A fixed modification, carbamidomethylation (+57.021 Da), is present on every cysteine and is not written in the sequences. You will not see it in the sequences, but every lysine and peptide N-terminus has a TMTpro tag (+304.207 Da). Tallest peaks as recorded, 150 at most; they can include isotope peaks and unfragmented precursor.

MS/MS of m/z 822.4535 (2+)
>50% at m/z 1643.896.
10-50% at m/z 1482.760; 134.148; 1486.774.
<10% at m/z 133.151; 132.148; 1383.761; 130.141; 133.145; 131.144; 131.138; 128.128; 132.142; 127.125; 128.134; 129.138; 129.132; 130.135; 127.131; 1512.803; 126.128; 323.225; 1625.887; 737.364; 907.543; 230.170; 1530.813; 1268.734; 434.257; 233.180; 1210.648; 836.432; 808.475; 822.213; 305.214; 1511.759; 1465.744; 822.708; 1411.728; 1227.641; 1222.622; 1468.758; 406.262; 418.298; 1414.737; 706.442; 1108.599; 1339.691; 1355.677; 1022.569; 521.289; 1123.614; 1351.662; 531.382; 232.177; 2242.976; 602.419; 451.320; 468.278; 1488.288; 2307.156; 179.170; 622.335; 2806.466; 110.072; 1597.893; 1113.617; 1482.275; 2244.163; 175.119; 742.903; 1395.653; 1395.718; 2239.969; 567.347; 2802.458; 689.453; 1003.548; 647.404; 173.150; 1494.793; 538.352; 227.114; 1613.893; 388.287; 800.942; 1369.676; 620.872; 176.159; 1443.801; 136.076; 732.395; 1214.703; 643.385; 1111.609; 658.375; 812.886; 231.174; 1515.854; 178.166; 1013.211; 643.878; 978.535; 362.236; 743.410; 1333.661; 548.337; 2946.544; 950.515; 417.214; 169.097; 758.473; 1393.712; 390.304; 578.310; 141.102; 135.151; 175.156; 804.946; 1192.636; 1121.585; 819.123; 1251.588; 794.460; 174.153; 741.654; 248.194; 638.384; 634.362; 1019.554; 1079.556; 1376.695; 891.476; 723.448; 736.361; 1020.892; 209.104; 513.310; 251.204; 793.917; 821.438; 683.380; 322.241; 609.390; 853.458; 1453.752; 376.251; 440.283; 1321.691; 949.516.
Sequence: ESTDVKDEL, near certain
Mods: only the fixed ones
Chemical formula: C58[13C]14H120N12[15N]4O26
Matched intensity: 79%
From protein: Endoplasmin (HSP90B1, A0A9F2R6Z0)
Taxon: Python bivittatus
Observed mass: 1642.892 Da
Residues whose order the peaks leave open: none
Peak annotations: 126.128 (reporter ion), 127.125 (reporter ion), 127.131 (reporter ion), 128.128 (reporter ion), 128.134 (reporter ion), 129.132 (reporter ion), 129.138 (reporter ion), 130.135 (reporter ion), 130.141 (reporter ion), 131.138 (reporter ion), 131.144 (reporter ion), 132.142 (reporter ion), 132.148 (reporter ion), 133.145 (reporter ion), 133.151 (reporter ion), 134.148 (reporter ion), 135.151 (reporter ion), 305.214 (cleaved tag), 406.262 (a(1)), 434.257 (b(1)), 521.289 (b(2)), 622.335 (b(3)), 683.380 (b(7)-H2O++), 737.364 (b(4)), 808.475 (y(4)), 836.432 (b(5)), 907.543 (y(5)), 1022.569 (y(6)), 1123.614 (y(7)), 1192.636 (y(8)-H2O), 1210.648 (y(8)), 1268.734 (b(6)), 1383.761 (b(7)), 1494.793 (b(8)-H2O), 1512.803 (b(8)), 1643.896 (parent)

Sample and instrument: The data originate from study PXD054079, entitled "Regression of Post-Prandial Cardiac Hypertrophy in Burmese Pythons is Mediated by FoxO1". The sample analysed here came from Python bivittatus. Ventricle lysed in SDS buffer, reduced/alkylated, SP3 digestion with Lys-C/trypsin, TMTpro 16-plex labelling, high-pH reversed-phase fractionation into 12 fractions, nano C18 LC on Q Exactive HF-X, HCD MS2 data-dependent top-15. Sample details: material: heart ventricle tissue; mixed: pooled feeding timepoints (TMT multiplex). Protein cleavage by trypsin. For these measurements the instrument was Q Exactive HF-X. Fragment m/z values are singly charged equivalents where a charge could be assigned, and as recorded otherwise.